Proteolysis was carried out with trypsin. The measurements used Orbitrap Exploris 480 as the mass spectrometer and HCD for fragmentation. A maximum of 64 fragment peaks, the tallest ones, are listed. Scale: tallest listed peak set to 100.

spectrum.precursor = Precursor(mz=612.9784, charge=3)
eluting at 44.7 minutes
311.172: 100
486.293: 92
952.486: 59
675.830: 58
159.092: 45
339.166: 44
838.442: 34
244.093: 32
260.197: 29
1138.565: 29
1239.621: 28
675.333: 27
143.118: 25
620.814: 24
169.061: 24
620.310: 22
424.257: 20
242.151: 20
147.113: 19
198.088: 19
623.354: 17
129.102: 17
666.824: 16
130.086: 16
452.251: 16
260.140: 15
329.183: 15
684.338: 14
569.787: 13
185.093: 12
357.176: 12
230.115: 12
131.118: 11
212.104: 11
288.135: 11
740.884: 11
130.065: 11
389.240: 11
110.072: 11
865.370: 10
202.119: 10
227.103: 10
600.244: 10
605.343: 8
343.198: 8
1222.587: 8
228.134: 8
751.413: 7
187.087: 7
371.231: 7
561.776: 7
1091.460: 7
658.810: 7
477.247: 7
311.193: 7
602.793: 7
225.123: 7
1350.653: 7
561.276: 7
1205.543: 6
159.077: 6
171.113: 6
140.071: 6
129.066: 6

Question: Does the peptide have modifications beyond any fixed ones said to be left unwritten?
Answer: Modifications to report: none.

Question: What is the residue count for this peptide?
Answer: A total of 16 residues.

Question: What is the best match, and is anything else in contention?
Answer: {"EGGLIQTWNSQHPELK": "99%"}

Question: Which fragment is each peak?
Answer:
147.113  y1
260.197  y2
389.240  y3
486.293  y4
623.354  y5
751.413  y6
838.442  y7
952.486  y8
1138.565  y9
569.787  y9^2
1239.621  y10
620.310  y10^2
684.338  y11^2
740.884  y12^2
244.093  b3
357.176  b4
129.102  y1-H2O
130.086  y1-NH3
371.231  y3-H2O
605.343  y5-H2O
561.276  y9-NH3^2
1222.587  y10-NH3
1350.653  y11-NH3
675.333  y11-H2O^2
675.830  y11-NH3^2
169.061  b2-H2O
339.166  b4-H2O
452.251  b5-H2O
159.077  a2
329.183  a4
143.118  internal-GL-CO
171.113  internal-GL
202.119  internal-QT-CO
212.104  internal-QT-H2O
227.103  internal-PE
228.134  internal-GGL
230.115  internal-QT
242.151  internal-IQ
260.140  internal-TW-CO
288.135  internal-TW
343.198  internal-IQT
477.247  internal-HPEL
110.072  imm(H)
159.092  imm(W)
561.776  y9-NH3^2 isotope
620.814  y10^2 isotope

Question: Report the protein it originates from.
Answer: Glycinin G4 (GY4, P02858, Glycine max), residues 49 to 64.

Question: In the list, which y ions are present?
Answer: y1, y2, y3, y4, y5, y6, y7, y8, y9, y10, y11 and y12.